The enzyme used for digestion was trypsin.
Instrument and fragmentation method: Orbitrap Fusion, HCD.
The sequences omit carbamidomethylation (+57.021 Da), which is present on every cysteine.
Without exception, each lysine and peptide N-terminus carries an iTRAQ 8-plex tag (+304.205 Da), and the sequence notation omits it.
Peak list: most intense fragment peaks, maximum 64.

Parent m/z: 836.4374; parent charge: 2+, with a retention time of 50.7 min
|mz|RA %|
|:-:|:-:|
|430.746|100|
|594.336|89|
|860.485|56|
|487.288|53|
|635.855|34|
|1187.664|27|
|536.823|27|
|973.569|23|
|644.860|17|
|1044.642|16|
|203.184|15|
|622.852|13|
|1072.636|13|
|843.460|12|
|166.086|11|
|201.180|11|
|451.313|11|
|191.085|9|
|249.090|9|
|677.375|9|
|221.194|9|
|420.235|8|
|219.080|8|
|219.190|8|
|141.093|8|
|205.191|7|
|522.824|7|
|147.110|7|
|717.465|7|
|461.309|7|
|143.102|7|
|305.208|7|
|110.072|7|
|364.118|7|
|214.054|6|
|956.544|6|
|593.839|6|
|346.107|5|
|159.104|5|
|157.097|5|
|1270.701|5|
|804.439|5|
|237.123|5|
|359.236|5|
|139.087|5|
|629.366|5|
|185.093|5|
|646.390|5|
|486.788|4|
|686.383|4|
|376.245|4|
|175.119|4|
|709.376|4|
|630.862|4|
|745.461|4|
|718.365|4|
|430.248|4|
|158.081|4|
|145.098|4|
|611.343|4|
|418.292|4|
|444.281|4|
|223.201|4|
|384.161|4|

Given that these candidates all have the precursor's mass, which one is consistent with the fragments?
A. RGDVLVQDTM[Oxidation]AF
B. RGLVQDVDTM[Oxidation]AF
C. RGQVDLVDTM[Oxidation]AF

Choice C (RGQVDLVDTM[Oxidation]AF). In terms of matched b and y ions, the counts are 9 for A, 11 for B and 14 for C.

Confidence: 0.99
What each peak is: 166.086 -> y1, 237.123 -> y2, 384.161 -> y3, 461.309 -> b1, 646.390 -> b3, 745.461 -> b4, 860.485 -> b5, 973.569 -> b6, 487.288 -> b6^2, 1072.636 -> b7, 536.823 -> b7^2, 1187.664 -> b8, 594.336 -> b8^2, 644.860 -> b9^2, 629.366 -> b3-NH3, 843.460 -> b5-NH3, 956.544 -> b6-NH3, 1270.701 -> b9-H2O, 635.855 -> b9-H2O^2, 709.376 -> b10-H2O^2, 717.465 -> a4, 1044.642 -> a7, 804.439 -> parent-CH4SO^2, 191.085 -> internal M[Oxidation]A-CO, 219.080 -> internal M[Oxidation]A, 249.090 -> internal TM[Oxidation], 346.107 -> internal DTM[Oxidation]-H2O, 364.118 -> internal DTM[Oxidation]